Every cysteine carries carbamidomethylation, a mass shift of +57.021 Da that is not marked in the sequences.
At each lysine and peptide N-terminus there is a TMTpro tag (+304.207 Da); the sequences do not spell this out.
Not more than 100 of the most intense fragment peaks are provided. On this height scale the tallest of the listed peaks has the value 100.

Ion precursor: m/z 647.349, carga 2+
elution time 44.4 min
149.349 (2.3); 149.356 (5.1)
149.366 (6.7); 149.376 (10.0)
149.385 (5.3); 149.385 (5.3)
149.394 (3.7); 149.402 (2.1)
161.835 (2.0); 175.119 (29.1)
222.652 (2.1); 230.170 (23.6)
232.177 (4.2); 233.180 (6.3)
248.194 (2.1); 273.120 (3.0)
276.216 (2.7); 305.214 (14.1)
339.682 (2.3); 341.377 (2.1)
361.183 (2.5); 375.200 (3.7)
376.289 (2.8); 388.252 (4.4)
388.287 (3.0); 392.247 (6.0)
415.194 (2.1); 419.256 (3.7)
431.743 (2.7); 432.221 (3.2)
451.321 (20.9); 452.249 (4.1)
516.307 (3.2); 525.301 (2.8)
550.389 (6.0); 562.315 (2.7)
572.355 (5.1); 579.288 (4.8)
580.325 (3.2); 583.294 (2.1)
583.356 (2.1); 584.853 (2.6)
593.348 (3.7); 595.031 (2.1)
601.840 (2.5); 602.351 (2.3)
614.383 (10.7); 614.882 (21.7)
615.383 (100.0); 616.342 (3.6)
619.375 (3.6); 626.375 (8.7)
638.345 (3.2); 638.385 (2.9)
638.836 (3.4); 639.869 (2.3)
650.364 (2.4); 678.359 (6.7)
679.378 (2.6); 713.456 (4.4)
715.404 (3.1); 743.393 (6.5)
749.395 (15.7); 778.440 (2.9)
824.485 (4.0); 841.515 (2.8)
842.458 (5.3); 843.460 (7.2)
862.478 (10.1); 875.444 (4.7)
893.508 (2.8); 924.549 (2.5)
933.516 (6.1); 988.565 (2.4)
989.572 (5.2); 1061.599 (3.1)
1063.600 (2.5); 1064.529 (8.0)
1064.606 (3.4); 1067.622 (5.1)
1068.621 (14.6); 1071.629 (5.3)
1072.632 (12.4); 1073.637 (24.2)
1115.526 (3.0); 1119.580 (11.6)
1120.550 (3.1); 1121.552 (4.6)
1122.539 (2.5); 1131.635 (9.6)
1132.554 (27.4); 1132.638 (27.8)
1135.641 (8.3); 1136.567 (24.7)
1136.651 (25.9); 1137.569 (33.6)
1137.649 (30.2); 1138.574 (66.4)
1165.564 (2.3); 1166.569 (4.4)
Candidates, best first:
- NCVAIAADR (90%)
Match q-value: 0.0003; Protein's organism: Homo sapiens; Residues whose order the peaks leave open: A7-D8
Interpreted peaks: 175.119 y1+; 273.120 y2-NH3+; 305.214 cleaved tag; 361.183 y3+; 415.194 y4-NH3+; 419.256 b1+; 432.221 y4+; 579.288 b2+; 616.342 y6+; 638.345 prec-H2O++; 638.836 prec-NH3++; 650.364 a3+; 678.359 b3+; 715.404 y7+; 749.395 b4+; 862.478 b5+; 875.444 y8+; 933.516 b6+; 1119.580 b8+

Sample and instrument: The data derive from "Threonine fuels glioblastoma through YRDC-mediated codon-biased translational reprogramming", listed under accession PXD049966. The sample was sourced from Homo sapiens. Sample details: strain: GSC456; material: glioblastoma stem cells; health: glioblastoma; fraction: 04. The proteins had been digested by trypsin. Which instrument and fragmentation? Orbitrap Fusion Lumos and HCD.